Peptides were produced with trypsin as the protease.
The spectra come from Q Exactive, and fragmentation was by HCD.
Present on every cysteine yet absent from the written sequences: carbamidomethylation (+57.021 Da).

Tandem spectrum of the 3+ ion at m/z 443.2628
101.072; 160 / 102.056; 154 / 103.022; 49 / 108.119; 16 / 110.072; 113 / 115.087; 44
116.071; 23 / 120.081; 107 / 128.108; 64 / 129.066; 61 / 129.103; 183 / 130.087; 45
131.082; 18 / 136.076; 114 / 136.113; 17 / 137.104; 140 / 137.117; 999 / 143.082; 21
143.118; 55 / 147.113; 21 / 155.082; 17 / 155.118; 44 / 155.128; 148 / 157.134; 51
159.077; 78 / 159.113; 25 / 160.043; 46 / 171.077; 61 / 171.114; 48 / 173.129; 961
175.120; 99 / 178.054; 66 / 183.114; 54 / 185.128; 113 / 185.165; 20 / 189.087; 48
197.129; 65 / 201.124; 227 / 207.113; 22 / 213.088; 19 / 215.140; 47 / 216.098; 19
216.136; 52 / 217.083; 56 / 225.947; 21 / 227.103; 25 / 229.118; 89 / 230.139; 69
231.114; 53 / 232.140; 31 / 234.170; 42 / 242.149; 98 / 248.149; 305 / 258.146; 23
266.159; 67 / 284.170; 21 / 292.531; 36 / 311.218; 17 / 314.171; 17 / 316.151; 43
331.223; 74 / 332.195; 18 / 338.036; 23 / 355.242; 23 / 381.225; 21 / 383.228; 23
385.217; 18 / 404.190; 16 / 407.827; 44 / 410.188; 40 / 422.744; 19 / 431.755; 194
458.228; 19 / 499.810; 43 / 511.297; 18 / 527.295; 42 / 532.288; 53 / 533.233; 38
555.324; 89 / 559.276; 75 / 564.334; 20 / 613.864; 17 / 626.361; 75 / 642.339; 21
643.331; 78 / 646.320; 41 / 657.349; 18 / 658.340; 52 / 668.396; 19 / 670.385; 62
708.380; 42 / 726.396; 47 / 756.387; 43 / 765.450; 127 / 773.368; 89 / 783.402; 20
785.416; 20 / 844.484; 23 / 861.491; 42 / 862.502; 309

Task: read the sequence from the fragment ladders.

Precursor (3+) at m/z 443.2628: neutral mass 1326.767 Da.

y ions read from the C-terminal end; the starting point is water plus a proton (19.018):
y1 155.128: +136.110 = K(+8.01)
y2 284.170: +129.042 = E
y3 385.217: +101.047 = T
y4 532.288: +147.071 = F
y5 668.396: +136.108 = K(+8.01)
y6 765.450: +97.054 = P
y7 862.502: +97.052 = P
Last y ion to whole peptide (MH+): 465.27 = residues left unassigned

These singly charged ions give only part of the sequence: {465.27}PPK(+8)FTEK(+8).

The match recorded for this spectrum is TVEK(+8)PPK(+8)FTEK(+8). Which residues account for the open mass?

- TVEK(+8): calculated 465.268, observed 465.27
Its calculated mass is 1326.761 Da, and the precursor gives 1326.767.

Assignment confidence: almost certain
Identified fragments:
* 137.117 = y1-H2O+
* 173.129 = a2+
* 862.502 = y7+
* 201.124 = b2+
* 431.755 = y7++
* 102.056 = Imm-E
* 155.128 = y1+
* 765.450 = y6+
* 120.081 = Imm-F
* 555.324 = y9-H2O++
* 331.223 = int. K(+8)PP
* 266.159 = y2-H2O+
* 183.114 = b2-H2O+
* 532.288 = y4+
* 499.810 = y8++
* 708.380 = int. PPK(+8)FTE
* 383.228 = y6++
* 844.484 = y7-H2O+
* 284.170 = y2+
* 564.334 = y9++
* 668.396 = y5+
* 385.217 = y3+
* 613.864 = y10++